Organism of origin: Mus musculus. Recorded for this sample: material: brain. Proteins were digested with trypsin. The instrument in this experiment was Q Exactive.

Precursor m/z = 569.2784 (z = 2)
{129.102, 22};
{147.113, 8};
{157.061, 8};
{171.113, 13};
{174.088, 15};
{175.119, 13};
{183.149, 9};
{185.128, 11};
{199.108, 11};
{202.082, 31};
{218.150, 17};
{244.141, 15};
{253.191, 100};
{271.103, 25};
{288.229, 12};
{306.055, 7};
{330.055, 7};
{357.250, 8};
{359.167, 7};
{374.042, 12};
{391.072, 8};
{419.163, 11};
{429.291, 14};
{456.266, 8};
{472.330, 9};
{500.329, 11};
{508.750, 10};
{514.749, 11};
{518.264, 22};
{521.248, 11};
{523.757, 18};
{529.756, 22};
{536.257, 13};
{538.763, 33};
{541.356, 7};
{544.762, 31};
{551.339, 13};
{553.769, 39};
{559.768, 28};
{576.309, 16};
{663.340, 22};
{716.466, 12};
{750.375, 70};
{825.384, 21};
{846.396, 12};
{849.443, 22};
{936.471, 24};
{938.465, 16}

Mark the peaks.
175.119 y1 +R; 576.309 y6; 663.340 y7 +S; 750.375 y8 +S; 849.443 y9 +V; 936.471 y10 +S; 202.082 b2 +NS; 271.103 b3-H2O; 174.088 a2

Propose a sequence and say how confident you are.
NSSVSSGSGSLR
Chance of being right: 0.99
Other contenders: none

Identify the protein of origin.
Disks large homolog 1 (Dlg1, Q811D0), residues 566 to 577.